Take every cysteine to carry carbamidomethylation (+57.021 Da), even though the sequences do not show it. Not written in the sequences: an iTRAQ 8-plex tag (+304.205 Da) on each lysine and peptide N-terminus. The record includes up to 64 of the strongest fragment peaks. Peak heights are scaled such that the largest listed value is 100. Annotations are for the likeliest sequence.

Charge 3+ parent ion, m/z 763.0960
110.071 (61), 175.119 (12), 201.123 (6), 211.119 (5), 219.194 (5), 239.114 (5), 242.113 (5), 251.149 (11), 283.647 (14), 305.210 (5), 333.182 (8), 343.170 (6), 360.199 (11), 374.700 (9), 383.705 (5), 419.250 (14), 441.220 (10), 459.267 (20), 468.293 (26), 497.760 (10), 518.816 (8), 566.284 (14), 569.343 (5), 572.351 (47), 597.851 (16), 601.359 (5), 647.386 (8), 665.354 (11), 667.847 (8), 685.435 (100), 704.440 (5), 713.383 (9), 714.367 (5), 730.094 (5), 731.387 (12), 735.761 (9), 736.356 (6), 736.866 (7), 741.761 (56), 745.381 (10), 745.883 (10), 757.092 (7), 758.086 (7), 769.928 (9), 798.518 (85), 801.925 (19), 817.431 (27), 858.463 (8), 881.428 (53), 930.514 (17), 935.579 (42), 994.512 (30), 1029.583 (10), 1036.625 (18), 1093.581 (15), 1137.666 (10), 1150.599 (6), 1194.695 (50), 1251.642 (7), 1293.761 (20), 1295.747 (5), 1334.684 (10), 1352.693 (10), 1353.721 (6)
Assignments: none made
Rank 1: no peptide assigned

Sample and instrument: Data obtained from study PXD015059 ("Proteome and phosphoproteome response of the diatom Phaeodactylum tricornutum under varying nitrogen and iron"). Species: Phaeodactylum tricornutum. Experimental condition: material: cells. The digest was prepared with trypsin. Run on LTQ Orbitrap Velos.